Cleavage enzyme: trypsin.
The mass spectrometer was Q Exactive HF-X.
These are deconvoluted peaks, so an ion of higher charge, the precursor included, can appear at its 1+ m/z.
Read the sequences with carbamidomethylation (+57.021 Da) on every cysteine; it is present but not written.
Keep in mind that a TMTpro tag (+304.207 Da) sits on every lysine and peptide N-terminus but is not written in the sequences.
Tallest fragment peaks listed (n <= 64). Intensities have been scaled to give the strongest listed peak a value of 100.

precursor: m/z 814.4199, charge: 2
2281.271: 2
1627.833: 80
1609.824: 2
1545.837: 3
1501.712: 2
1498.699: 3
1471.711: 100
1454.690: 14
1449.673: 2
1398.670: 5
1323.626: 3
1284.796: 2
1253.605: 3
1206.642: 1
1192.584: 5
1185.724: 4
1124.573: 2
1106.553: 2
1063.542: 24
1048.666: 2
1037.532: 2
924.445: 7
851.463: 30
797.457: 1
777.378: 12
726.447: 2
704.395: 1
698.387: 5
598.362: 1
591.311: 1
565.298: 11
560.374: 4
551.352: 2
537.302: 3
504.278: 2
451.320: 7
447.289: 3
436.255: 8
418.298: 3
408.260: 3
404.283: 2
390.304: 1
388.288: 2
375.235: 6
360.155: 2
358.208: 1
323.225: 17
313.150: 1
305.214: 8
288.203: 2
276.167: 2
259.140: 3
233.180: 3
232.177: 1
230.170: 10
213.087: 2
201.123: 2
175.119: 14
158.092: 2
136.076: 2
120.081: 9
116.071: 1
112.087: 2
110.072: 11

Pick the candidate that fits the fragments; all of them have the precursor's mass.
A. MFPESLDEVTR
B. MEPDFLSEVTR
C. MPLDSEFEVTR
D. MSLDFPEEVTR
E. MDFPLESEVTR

Answer: B
How many b and y ions match? 8 for A, 16 for B, 8 for C, 8 for D and 10 for E.

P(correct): 99%
Assignments: immonium R-17 (112.087), immonium F (120.081), y1-17 (158.092), y1 (175.119), y2-17 (259.140), y2 (276.167), cleaved tag (305.214), y3-17 (358.208), internal PDF (360.155), y3 (375.235), a1 (408.260), b1 (436.255), y4 (504.278), a2 (537.302), b2 (565.298), y5 (591.311), y6 (704.395), b4 (777.378), y7 (851.463), b5 (924.445), b6 (1037.532), y9 (1063.542), b7-18 (1106.553), b7 (1124.573), y10 (1192.584), b8 (1253.605), precursor (1627.833)